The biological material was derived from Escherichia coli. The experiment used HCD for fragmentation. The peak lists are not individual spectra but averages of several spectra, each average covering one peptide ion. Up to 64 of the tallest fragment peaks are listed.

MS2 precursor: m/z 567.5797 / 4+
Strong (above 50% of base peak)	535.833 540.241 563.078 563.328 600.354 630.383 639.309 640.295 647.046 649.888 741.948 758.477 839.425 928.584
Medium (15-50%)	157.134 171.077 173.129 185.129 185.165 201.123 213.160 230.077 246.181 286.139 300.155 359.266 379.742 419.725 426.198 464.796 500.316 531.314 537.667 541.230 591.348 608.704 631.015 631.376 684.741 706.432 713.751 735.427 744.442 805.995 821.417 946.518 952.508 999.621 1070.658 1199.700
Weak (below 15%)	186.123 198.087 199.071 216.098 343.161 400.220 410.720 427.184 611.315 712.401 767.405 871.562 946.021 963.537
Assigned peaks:
- 649.89: y13^2+
- 563.33: precursor-NH3^4+
- 839.43: b8-NH3
- 600.35: y12^2+
- 563.08: precursor-H2O^4+
- 630.38: y6
- 741.95: y15^2+
- 640.30: b6-NH3
- 535.83: y11^2+
- 758.48: y7
- 928.58: y9
- 639.31: b6-H2O
- 540.24: b5-H2O
- 647.05: y19^3+
- 531.31: y5
- 246.18: y2
- 806.00: y16^2+
- 706.43: y14^2+
- 952.51: b9-NH3
- 201.12: internal-SL
- 359.27: y3
- 999.62: y10
- 500.32: y10^2+
- 185.17: internal-IV-CO
- 1070.66: y11
- 541.23: b5-NH3
- 631.38: y6 isotope
- 157.13: internal-AI-CO
- 684.74: y20^3+
- 464.80: y9^2+
- 713.75: y21^3+
- 591.35: y12-H2O^2+
- 1199.70: y12
- 230.08: internal-DN
- 419.73: b8-H2O^2+
- 426.20: b4-H2O
- 185.13: internal-AI
- 286.14: internal-GDI
- 173.13: internal-SL-CO
- 608.70: y18^3+
- 946.52: b19-NH3^2+
- 537.67: y16^3+
- 213.16: internal-IV
- 379.74: y7^2+
- 300.16: internal-VEA
- 198.09: b2-H2O
- 871.56: y8
- 216.10: b2
- 343.16: internal-LDN
- 427.18: b4-NH3
- 199.07: b2-NH3
- 767.41: b7-H2O
- 946.02: b19-H2O^2+
- 400.22: internal-KVGD
Ranked matches:
1. QSLDNVKAIVEAAGLKVGDIVK - almost certain
Modifications: none; Chemical formula: C100H175N27O32; Calculated mass: 2266.2896 Da; Share of listed intensity explained: 91%; From protein: 2-iminobutanoate/2-iminopropanoate deaminase (ridA, P0AF93); Protein positions: 52-73; Stretches of unproven order: N5-V6, G18-D19, V21-K22